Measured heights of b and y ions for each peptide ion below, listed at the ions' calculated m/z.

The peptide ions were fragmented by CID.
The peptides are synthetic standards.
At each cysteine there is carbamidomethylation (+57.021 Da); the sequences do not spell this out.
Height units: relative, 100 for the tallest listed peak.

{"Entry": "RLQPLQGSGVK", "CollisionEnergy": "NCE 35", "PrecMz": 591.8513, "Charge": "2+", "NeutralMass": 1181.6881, "peakList": [[246.181, 9, "y2"], [270.192, 7, "b2"], [303.203, 16, "y3"], [304.698, 3, "b5 2+"], [368.727, 5, "b6 2+"], [390.235, 12, "y4"], [397.238, 10, "b7 2+"], [398.251, 95, "b3"], [440.754, 3, "b8 2+"], [447.256, 41, "y5"], [469.264, 7, "b9 2+"], [495.304, 7, "b4"], [518.799, 5, "b10 2+"], [575.315, 16, "y6"], [608.388, 40, "b5"], [688.399, 3, "y7"], [736.446, 67, "b6"], [785.452, 64, "y8"], [793.468, 21, "b7"], [880.500, 26, "b8"], [913.510, 3, "y9"], [937.521, 88, "b9"], [1026.594, 10, "y10"], [1036.590, 100, "b10"]]}

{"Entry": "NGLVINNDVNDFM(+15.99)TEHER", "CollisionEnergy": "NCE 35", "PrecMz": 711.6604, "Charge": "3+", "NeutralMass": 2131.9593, "peakList": [[285.156, 14, "b3"], [384.224, 10, "b4"], [483.211, 1, "y7 2+"], [497.308, 2, "b5"], [597.746, 3, "y9 2+"], [611.351, 3, "b6"], [647.280, 3, "y10 2+"], [671.311, 2, "y5"], [704.794, 4, "y11 2+"], [761.815, 6, "y12 2+"], [818.836, 26, "y13 2+"], [840.421, 1, "b8"], [875.378, 100, "y14 2+"], [915.410, 1, "b16 2+"], [924.913, 84, "y15 2+"], [979.931, 1, "b17 2+"], [981.455, 4, "y16 2+"]]}

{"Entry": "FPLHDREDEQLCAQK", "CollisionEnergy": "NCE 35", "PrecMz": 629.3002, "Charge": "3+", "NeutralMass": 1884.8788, "peakList": [[245.128, 8, "b2"], [275.171, 1, "y2"], [310.165, 1, "y5 2+"], [346.208, 7, "y3"], [358.213, 5, "b3"], [383.703, 3, "b6 2+"], [438.716, 3, "y7 2+"], [448.225, 3, "b7 2+"], [495.271, 8, "b4"], [496.229, 5, "y8 2+"], [505.738, 20, "b8 2+"], [506.239, 25, "y4"], [560.751, 7, "y9 2+"], [570.259, 11, "b9 2+"], [610.298, 9, "b5"], [619.323, 9, "y5"], [634.289, 3, "b10 2+"], [638.801, 7, "y10 2+"], [690.831, 16, "b11 2+"], [696.315, 36, "y11 2+"], [747.382, 9, "y6"], [764.844, 100, "y12 2+"], [766.399, 38, "b6"], [770.846, 9, "b12 2+"], [806.365, 16, "b13 2+"], [821.386, 95, "y13 2+"], [870.394, 41, "b14 2+"], [876.424, 17, "y7"], [895.442, 3, "b7"], [991.451, 1, "y8"], [1010.469, 3, "b8"]]}

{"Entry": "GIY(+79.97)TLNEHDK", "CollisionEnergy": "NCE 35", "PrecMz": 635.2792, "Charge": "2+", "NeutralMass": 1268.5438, "peakList": [[262.140, 7, "y2"], [378.188, 2, "y6 2+"], [399.199, 13, "y3"], [414.142, 51, "b3"], [428.712, 2, "y7 2+"], [504.713, 4, "b8 2+"], [515.190, 16, "b4"], [528.241, 23, "y4"], [550.226, 100, "y8 2+"], [562.226, 4, "b9 2+"], [606.768, 10, "y9 2+"], [628.274, 4, "b5"], [642.284, 18, "y5"], [742.317, 5, "b6"], [755.368, 27, "y6"], [856.416, 80, "y7"], [871.360, 7, "b7"], [1008.419, 14, "b8"], [1099.446, 37, "y8"], [1123.446, 13, "b9"]]}

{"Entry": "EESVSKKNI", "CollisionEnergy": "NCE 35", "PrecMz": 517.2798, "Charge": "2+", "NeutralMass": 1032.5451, "peakList": [[246.145, 12, "y2"], [259.092, 8, "b2"], [295.187, 3, "y5 2+"], [346.124, 4, "b3"], [374.240, 8, "y3"], [388.237, 44, "y7 2+"], [394.711, 7, "b7 2+"], [451.733, 100, "b8 2+"], [452.759, 26, "y8 2+"], [502.335, 16, "y4"], [589.367, 37, "y5"], [660.320, 2, "b6"], [688.435, 7, "y6"], [775.467, 33, "y7"], [788.415, 12, "b7"], [902.458, 7, "b8"]]}

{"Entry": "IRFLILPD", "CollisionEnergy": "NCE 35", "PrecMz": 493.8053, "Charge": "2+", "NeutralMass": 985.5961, "peakList": [[231.098, 76, "y2"], [270.192, 2, "b2"], [344.182, 27, "y3"], [378.760, 1, "b6 2+"], [427.287, 10, "b7 2+"], [457.266, 1, "y4"], [530.345, 2, "b4"], [643.429, 29, "b5"], [717.418, 2, "y6"], [756.513, 100, "b6"]]}

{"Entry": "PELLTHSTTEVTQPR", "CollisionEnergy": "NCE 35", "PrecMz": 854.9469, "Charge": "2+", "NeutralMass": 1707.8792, "peakList": [[272.172, 10, "y2"], [340.187, 24, "b3"], [400.230, 7, "y3"], [453.271, 8, "b4"], [501.278, 21, "y4"], [509.762, 2, "y9 2+"], [554.318, 8, "b5"], [555.277, 3, "b10 2+"], [578.291, 8, "y10 2+"], [600.346, 26, "y5"], [604.812, 1, "b11 2+"], [628.815, 12, "y11 2+"], [655.335, 4, "b12 2+"], [685.357, 12, "y12 2+"], [691.377, 29, "b6"], [719.365, 2, "b13 2+"], [729.389, 14, "y6"], [741.899, 57, "y13 2+"], [767.891, 2, "b14 2+"], [778.409, 13, "b7"], [806.420, 9, "y14 2+"], [830.437, 23, "y7"], [879.457, 5, "b8"], [931.484, 42, "y8"], [980.505, 5, "b9"], [1018.516, 100, "y9"], [1109.547, 16, "b10"], [1155.575, 93, "y10"], [1208.616, 20, "b11"], [1256.623, 73, "y11"], [1309.663, 6, "b12"], [1369.707, 13, "y12"], [1437.722, 25, "b13"], [1482.791, 4, "y13"], [1534.775, 2, "b14"]]}

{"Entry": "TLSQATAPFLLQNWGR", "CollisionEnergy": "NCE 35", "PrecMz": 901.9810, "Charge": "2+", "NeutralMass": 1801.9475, "peakList": [[418.220, 2, "y3"], [501.267, 3, "b5"], [532.263, 6, "y4"], [565.809, 5, "y9 2+"], [602.314, 2, "b6"], [651.851, 2, "y11 2+"], [660.321, 11, "y5"], [673.352, 10, "b7"], [751.399, 2, "y13 2+"], [773.405, 9, "y6"], [794.915, 11, "y14 2+"], [851.457, 9, "y15 2+"], [886.489, 4, "y7"], [1030.557, 3, "b10"], [1033.558, 2, "y8"], [1130.611, 100, "y9"], [1143.641, 3, "b11"], [1201.648, 20, "y10"], [1271.699, 3, "b12"], [1302.695, 16, "y11"], [1373.732, 6, "y12"], [1385.742, 2, "b13"], [1571.822, 3, "b14"], [1628.843, 2, "b15"]]}

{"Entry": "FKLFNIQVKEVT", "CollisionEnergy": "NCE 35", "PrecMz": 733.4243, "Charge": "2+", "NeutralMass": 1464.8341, "peakList": [[276.171, 4, "b2"], [389.255, 4, "b3"], [476.271, 6, "y4"], [536.323, 4, "b4"], [559.840, 2, "b9 2+"], [575.340, 4, "y5"], [624.361, 18, "b10 2+"], [650.366, 3, "b5"], [659.890, 22, "y11 2+"], [673.895, 100, "b11 2+"], [703.398, 5, "y6"], [763.450, 7, "b6"], [816.483, 2, "y7"], [891.509, 4, "b7"], [930.525, 4, "y8"], [990.577, 14, "b8"], [1077.594, 5, "y9"], [1118.672, 5, "b9"], [1190.678, 7, "y10"], [1247.715, 2, "b10"]]}

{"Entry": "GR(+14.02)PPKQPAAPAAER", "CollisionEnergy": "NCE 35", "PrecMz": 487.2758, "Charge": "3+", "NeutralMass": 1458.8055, "peakList": [[175.119, 5, "y1"], [211.629, 5, "b4 2+"], [228.146, 9, "b2"], [272.148, 10, "y5 2+"], [275.677, 3, "b5 2+"], [307.666, 1, "y6 2+"], [339.706, 58, "b6 2+"], [343.185, 2, "y7 2+"], [375.199, 3, "y3"], [388.232, 9, "b7 2+"], [391.711, 100, "y8 2+"], [422.251, 4, "b4"], [423.751, 21, "b8 2+"], [446.236, 20, "y4"], [455.741, 21, "y9 2+"], [459.269, 67, "b9 2+"], [507.796, 1, "b10 2+"], [543.289, 57, "y5"], [550.346, 47, "b5"], [614.326, 26, "y6"], [616.841, 11, "y12 2+"], [643.354, 11, "b13 2+"], [678.405, 53, "b6"], [685.363, 8, "y7"], [701.899, 2, "y13 2+"], [775.457, 1, "b7"], [782.416, 66, "y8"], [917.532, 3, "b9"]]}

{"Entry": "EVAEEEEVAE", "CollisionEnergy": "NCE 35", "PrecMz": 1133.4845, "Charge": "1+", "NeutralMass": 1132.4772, "peakList": [[429.198, 2, "b4"], [558.241, 6, "b5"], [687.283, 10, "b6"], [816.326, 35, "b7"], [915.394, 100, "b8"], [986.431, 92, "b9"]]}